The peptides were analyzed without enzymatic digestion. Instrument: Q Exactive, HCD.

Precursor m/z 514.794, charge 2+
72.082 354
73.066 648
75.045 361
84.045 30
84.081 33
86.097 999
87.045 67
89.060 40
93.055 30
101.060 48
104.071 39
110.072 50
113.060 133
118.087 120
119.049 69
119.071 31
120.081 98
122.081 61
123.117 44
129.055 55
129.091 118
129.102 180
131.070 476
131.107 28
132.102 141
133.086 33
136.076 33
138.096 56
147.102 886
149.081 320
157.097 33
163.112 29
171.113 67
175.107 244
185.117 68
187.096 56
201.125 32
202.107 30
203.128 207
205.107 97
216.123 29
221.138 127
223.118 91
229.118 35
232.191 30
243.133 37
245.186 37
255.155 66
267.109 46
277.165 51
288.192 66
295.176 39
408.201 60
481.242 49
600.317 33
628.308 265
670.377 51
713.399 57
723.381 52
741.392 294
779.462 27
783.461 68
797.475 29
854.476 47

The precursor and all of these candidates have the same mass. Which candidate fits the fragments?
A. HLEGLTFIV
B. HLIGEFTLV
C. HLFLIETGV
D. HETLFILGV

Best fit: D
b and y ions matched in the spectrum: 1 for A, 1 for B, 3 for C and 8 for D.

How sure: firm, 99%
Explained peaks:
  118.087 y1+
  175.107 y2+
  288.192 y3+
  267.109 b2+
  481.242 b4+
  628.308 b5+
  741.392 b6+
  854.476 b7+
  157.097 y2-H2O+
  723.381 b6-H2O+
  600.317 a5+
  713.399 a6+
  72.082 Imm-V
  84.045 Imm-E-H2O
  86.097 Imm-L/I
  110.072 Imm-H
  120.081 Imm-F